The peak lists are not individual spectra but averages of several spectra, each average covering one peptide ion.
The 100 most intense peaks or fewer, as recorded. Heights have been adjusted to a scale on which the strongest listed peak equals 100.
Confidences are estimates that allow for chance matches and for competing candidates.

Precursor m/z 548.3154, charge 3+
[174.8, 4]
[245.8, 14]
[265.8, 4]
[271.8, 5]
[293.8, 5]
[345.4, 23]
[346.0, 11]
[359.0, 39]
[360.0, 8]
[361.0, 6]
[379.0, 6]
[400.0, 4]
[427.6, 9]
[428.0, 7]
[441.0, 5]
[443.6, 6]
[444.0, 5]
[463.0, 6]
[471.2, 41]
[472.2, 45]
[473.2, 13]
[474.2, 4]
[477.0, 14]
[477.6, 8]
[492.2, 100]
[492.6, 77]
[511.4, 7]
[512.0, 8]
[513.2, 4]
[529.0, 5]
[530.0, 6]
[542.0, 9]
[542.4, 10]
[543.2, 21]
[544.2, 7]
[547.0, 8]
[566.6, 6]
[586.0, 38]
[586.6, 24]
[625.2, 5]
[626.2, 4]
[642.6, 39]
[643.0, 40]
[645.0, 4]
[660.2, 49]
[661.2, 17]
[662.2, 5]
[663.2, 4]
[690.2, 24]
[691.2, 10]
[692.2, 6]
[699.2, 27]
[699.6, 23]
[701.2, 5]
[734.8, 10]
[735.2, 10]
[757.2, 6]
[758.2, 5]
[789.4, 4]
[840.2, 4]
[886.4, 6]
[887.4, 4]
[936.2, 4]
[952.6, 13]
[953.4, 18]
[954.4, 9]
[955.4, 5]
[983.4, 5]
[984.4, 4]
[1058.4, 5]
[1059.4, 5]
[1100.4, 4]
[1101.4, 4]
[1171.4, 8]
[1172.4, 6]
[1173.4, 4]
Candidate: FLGNDIPPVFAIIAR
Estimated confidence: 0.99
Runners-up: nothing close
Chemical formula: C79H123N19O19; Order not fixed by the main ion series: F1-I6
Ions assigned: {"492.2": "y9++", "660.2": "b6", "472.2": "y4", "643.0": "b12++", "359.0": "y3", "586.0": "b11++", "699.2": "b13++", "690.2": "y6", "543.2": "y5", "953.4": "b9", "661.2": "b6 isotope", "477.0": "b9++", "473.2": "y4 isotope", "734.8": "b14++", "542.4": "precursor-H2O+++", "691.2": "y6 isotope", "954.4": "b9 isotope", "427.6": "b8++", "1171.4": "b11", "360.0": "y3 isotope", "544.2": "y5 isotope", "1172.4": "b11 isotope", "886.4": "y8", "757.2": "b7", "443.6": "y8++", "983.4": "y9", "1100.4": "b10", "887.4": "y8 isotope", "1101.4": "b10 isotope", "984.4": "y9 isotope", "789.4": "y7"}

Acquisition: The sample originates from Danio rerio. Fragmentation mode: CID. Low-resolution MS/MS; allow 0.5 m/z on fragment masses.